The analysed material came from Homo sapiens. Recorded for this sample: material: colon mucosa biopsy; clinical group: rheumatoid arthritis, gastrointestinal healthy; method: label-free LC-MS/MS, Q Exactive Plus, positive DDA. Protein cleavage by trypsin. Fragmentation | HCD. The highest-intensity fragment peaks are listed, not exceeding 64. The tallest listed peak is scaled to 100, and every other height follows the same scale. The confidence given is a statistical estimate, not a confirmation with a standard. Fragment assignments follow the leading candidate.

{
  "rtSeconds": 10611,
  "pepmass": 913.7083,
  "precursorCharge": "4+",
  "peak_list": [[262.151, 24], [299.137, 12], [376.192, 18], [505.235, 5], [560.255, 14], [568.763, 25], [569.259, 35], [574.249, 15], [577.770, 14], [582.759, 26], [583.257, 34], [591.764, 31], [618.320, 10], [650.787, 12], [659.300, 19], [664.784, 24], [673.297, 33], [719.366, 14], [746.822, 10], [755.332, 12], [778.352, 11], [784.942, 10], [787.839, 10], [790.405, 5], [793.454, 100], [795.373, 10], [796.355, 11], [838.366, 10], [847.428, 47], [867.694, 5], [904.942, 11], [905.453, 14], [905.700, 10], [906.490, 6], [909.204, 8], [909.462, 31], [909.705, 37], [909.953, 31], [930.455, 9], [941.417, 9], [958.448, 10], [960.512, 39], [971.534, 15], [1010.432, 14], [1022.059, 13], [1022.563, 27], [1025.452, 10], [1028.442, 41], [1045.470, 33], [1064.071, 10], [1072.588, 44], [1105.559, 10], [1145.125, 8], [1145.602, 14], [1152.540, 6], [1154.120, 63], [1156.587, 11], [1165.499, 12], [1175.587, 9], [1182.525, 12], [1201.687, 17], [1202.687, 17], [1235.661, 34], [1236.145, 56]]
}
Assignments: [(262.151, "y(2) +SR"), (376.192, "y(3) +N"), (505.235, "y(4) +E"), (618.320, "y(5) +I"), (719.366, "y(6) +T"), (790.405, "y(7) +A"), (847.428, "y(8) +G"), (960.512, "y(9) +L"), (1201.687, "y(11) +KI"), (793.454, "y(14)++ +LRD"), (971.534, "y(17)++ +IQD"), (1022.059, "y(18)++ +T"), (1072.588, "y(19)++ +T"), (1154.120, "y(20)++ +Y"), (1235.661, "y(21)++ +Y"), (795.373, "b(8)"), (958.448, "b(9) +Y"), (1045.470, "b(10) +S"), (1182.525, "b(11) +H"), (591.764, "b(11)++"), (673.297, "b(12)++ +Y"), (784.942, "y(14)-NH3++"), (906.490, "y(16)-NH3++"), (1064.071, "y(19)-NH3++"), (1145.125, "y(20)-H2O++"), (1145.602, "y(20)-NH3++"), (778.352, "b(8)-NH3"), (941.417, "b(9)-NH3"), (1028.442, "b(10)-NH3"), (1165.499, "b(11)-NH3"), (582.759, "b(11)-H2O++"), (583.257, "b(11)-NH3++"), (664.784, "b(12)-NH3++"), (796.355, "b(14)-H2O++"), (1025.452, "b(18)-NH3++"), (909.204, "p-H2O++++"), (909.462, "p-NH3++++"), (909.705, "p-NH3++++ isotope"), (909.953, "p-NH3++++ 2nd isotope"), (1022.563, "y(18)++ isotope"), (1202.687, "y(11) isotope")]
Peptide: QGPGPSRDYSHYYTTIQDLRDKILGATIENSR (99%)
Monoisotopic mass: 3650.8077 Da
Error: -1.0 ppm
Matched intensity: 74%
Protein match: Keratin, type I cytoskeletal 19 (KRT19, P08727)
Observed mass: 3650.804 Da
Residues whose order the peaks leave open: Q1-D8, I16-D18, L19-D21, K22-I23, S31-R32